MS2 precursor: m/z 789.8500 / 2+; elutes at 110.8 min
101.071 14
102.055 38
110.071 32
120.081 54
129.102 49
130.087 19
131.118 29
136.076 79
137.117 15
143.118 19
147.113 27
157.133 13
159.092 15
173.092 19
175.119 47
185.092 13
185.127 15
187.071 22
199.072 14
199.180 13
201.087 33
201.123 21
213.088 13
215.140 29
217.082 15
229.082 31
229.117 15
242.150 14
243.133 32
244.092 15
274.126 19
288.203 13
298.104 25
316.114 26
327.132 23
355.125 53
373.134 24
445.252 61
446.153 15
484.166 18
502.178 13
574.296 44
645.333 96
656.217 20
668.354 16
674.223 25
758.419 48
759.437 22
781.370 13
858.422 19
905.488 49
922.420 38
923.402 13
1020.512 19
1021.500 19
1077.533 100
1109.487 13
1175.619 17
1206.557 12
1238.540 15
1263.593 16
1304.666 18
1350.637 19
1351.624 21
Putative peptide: [Acetyl]-ADSGEGDFLAEGGGVR, probability 99%
Modified residues: acetylation on the N-terminus | Calculated mass: 1577.6958 Da | Precursor mass error: -6.5 ppm | Share of listed intensity explained: 54% | Bond coverage: 11 of 15 | From protein: Fibrinogen alpha chain (FGA, P02671) | Precursor neutral mass: 1577.685 Da | Residues whose order the peaks leave open: A1-D2, G12-V15
Marked peaks:
mz,ion
102.055,imm E
120.081,imm F
157.133,LA-CO internal
175.119,y1
185.127,LA internal
187.071,GE internal
201.087,a2
229.082,b2
244.092,GEG internal
298.104,b3-H2O
316.114,b3
355.125,b4-H2O
373.134,b4
445.252,y5
484.166,b5-H2O
502.178,b5
574.296,y6
645.333,y7
656.217,b7-H2O
674.223,b7
758.419,y8
905.488,y9
1020.512,y10
1077.533,y11
1263.593,y13
1350.637,y14

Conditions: This one is from Homo sapiens. Sample details: material: formalin-fixed paraffin-embedded tumor tissue; clinical group: diffuse large B-cell lymphoma; mixed: patient tumor and super-SILAC cell line standard; extract: tryptic peptides, strong anion exchange fractionation. Fragmentation | HCD.